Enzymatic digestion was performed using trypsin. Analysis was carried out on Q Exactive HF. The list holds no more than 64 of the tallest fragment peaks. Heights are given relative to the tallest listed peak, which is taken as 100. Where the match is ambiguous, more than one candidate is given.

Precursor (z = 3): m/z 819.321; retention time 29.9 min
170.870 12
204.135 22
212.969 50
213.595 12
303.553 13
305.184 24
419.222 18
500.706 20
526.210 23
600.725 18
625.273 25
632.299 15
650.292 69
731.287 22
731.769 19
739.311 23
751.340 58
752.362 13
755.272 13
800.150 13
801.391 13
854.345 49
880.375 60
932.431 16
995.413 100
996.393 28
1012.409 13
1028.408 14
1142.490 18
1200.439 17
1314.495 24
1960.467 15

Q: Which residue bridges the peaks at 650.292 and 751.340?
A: Delta = 101.048; match: threonine (T) (residue mass 101.048).

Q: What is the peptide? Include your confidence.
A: VC[Propionamide]DHVNDC[Propionamide]GDNFDETGC[Propionamide]NTGK - 0.99

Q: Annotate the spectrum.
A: 204.135 y2 | 305.184 y3 | 419.222 y4 | 526.210 b4 | 600.725 b10(2+) | 625.273 b5 | 650.292 y6 | 731.287 b12(2+) | 739.311 b6 | 751.340 y7 | 854.345 b7 | 880.375 y8 | 995.413 y9 | 1028.408 b8 | 1142.490 y10 | 1200.439 b10 | 1314.495 b11

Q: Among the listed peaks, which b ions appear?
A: b4, b5, b6, b7, b8, b10, b11 and b12.

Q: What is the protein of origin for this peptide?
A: Low-density lipoprotein receptor-related protein 2 (LRP2, F1N6H1), residues 3943 to 3963.

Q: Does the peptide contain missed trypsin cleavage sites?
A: There are none.

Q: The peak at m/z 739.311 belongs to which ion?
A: Assignment for m/z 739.311: b6, i.e. the first 6 residues (VCDHVN), charge 1+.